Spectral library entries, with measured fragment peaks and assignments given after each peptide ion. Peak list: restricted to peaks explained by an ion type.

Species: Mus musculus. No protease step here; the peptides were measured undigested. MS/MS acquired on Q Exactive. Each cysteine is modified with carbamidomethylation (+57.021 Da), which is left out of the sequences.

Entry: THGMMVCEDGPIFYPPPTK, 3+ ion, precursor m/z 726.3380
110.071 27 imm H
120.081 49 imm F
129.102 43 y1-H2O
133.043 15 imm C(cam)
136.075 38 imm Y
155.081 7 internal-GP
183.148 17 internal-PI-CO
211.143 7 internal-PI
345.213 9 y3
442.264 29 y4
539.318 100 y5
558.214 9 b5
657.281 28 b6
702.380 28 y6
849.449 29 y7
962.524 7 y8
1059.587 13 y9
1116.594 7 y10
1118.401 16 b10
Posterior probability: 90%

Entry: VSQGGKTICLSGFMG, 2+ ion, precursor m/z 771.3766
120.081 100 imm F
133.043 12 imm C(cam)
207.080 84 y2
274.119 30 internal-SGF-H2O
292.129 26 internal-SGF
297.155 8 b3-H2O
557.301 10 b6
931.468 25 b9
1044.561 27 b10
1131.587 17 b11
1170.585 29 y11
1188.605 58 b12
1307.675 31 a13
1335.670 22 b13
Posterior probability: 99%